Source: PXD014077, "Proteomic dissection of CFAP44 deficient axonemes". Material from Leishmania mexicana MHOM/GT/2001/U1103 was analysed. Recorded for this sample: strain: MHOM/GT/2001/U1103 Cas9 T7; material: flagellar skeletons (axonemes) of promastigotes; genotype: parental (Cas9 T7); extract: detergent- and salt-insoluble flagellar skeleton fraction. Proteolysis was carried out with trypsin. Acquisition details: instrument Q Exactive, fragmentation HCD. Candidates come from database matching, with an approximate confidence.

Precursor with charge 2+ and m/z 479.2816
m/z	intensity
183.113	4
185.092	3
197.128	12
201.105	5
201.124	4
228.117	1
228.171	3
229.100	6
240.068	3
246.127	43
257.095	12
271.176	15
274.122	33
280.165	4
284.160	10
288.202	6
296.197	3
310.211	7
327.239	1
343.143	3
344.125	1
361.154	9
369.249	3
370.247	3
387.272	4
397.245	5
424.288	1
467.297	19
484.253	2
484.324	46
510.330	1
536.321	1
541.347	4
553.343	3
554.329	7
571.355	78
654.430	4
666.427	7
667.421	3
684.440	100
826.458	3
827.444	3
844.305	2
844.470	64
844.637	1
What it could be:
  IC(+57.02)LSPVLR | confident
PTMs: carbamidomethylation on C2 | Theoretical neutral mass: 956.5477 Da | Precursor mass error: +1.0 ppm | Taxon: Leishmania mexicana | Residues whose order the peaks leave open: L7-R8
Annotated peaks: 183.113: int. LS-H2O | 185.092: int. SP | 197.128: int. PV | 201.124: int. LS | 246.127: a2 | 271.176: y2-NH3 | 274.122: b2 | 284.160: int. SPV | 288.202: y2 | 310.211: int. PVL | 343.143: int. C(+57.02)LS-H2O | 361.154: int. C(+57.02)LS | 370.247: y3-NH3 | 387.272: y3 | 397.245: int. LSPV | 467.297: y4-NH3 | 484.324: y4 | 553.343: y5-H2O | 554.329: y5-NH3 | 571.355: y5 | 666.427: y6-H2O | 684.440: y6 | 826.458: y7-H2O | 827.444: y7-NH3 | 844.470: y7